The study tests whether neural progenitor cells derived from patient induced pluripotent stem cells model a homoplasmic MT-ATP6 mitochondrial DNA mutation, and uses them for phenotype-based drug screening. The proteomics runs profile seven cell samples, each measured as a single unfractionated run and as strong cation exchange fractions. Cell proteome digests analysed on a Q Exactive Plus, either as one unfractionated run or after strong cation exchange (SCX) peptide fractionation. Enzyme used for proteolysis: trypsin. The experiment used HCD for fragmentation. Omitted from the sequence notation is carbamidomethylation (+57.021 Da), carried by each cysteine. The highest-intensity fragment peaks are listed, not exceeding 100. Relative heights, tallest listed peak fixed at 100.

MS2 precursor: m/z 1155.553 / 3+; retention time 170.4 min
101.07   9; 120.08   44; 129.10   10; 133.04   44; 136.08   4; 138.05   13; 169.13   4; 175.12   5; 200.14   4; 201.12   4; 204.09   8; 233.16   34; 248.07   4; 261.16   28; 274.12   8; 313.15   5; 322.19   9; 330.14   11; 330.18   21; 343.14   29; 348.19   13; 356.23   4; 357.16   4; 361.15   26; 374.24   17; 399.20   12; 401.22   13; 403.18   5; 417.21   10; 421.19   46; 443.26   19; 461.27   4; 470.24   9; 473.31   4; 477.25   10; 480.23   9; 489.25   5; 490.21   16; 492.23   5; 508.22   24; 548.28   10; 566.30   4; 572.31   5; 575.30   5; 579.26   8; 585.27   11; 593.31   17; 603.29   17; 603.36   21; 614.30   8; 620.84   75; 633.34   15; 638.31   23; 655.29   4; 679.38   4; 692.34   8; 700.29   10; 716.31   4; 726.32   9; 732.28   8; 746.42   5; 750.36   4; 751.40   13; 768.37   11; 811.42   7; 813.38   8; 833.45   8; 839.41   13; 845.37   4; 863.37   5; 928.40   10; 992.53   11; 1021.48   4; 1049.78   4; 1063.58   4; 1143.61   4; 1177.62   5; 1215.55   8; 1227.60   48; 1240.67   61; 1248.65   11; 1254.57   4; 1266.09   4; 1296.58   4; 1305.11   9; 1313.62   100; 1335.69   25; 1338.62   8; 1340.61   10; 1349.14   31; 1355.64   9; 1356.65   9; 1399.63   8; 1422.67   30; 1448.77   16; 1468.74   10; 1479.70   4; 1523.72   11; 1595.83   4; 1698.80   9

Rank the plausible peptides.
  FLCSLFAPVCLDDLDETIQPCHSLCVQVK, 0.99

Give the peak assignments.
374.24 y3; 473.31 y4; 633.34 y5; 746.42 y6; 833.45 y7; 1227.60 y10; 614.30 y10 2+; 1355.64 y11; 1468.74 y12; 1021.48 y17 2+; 1215.55 y20 2+; 1313.62 y22 2+; 1349.14 y23 2+; 1422.67 y24 2+; 261.16 b2; 421.19 b3; 508.22 b4; 768.37 b6; 839.41 b7; 129.10 y1-H2O; 356.23 y3-H2O; 477.25 y8-NH3 2+; 1338.62 y11-NH3; 1305.11 y22-NH3 2+; 1340.61 y23-NH3 2+; 403.18 b3-H2O; 490.21 b4-H2O; 603.29 b5-H2O; 750.36 b6-H2O; 233.16 a2; 480.23 a4; 811.42 a7; 201.12 internal SL; 248.07 internal CS; 274.12 internal LC; 330.18 internal SLF-H2O; 343.14 internal LCS-H2O; 348.19 internal SLF; 357.16 internal PVC; 361.15 internal LCS; 470.24 internal PVCL; 585.27 internal PVCLD; 700.29 internal PVCLDD; 101.07 immonium Q; 120.08 immonium F; 133.04 immonium C(cam); 1356.65 y11 M+1